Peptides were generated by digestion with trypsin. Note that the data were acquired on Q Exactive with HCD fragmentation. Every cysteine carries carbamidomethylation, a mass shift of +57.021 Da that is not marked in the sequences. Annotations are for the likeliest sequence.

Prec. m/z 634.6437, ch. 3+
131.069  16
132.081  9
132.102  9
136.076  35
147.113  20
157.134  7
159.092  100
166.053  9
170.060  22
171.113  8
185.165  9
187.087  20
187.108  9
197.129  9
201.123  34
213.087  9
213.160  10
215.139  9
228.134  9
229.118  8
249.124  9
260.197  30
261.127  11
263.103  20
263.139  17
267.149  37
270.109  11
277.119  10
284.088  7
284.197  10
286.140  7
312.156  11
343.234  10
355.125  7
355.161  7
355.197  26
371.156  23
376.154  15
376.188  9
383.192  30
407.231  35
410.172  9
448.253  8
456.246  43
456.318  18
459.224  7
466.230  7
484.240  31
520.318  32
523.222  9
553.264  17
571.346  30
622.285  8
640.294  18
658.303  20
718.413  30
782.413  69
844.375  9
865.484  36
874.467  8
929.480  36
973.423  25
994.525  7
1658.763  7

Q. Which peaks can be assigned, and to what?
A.
147.113: y1 +K
260.197: y2 +L
407.231: y3 +M(+15.99)
520.318: y4 +I
782.413: y6 +FD
929.480: y7 +F
371.156: b4
484.240: b5 +I
658.303: b7 +SS
973.423: b9 +WE
343.234: y3-CH4SO
456.318: y4-CH4SO
571.346: y5-CH4SO
718.413: y6-CH4SO
383.192: y6-NH3^2
865.484: y7-CH4SO
994.525: y8-CH4SO
466.230: b5-H2O
553.264: b6-H2O
640.294: b7-H2O
171.113: a2
286.140: a3
456.246: a5
201.123: int IS
213.087: int PD
229.118: int DI
249.124: int EF-CO
261.127: int IM(+15.99)
263.103: int FD
270.109: int PDG
277.119: int EF
376.154: int DIM(+15.99)
376.188: int FDI
410.172: int FFD
523.222: int FDIM(+15.99)
159.092: W immonium

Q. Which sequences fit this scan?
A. TPDGISSWEFFDIM(+15.99)LK - fairly high

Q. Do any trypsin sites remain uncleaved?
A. Zero.

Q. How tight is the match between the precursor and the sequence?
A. Using the theoretical m/z of 634.6378, one obtains an error of +9.2 ppm.

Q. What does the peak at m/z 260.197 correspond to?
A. The identity of the m/z 260.197 peak is y2: the last 2 residues (LK), charge 1+.

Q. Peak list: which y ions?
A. y1, y2, y3, y4, y6 and y7.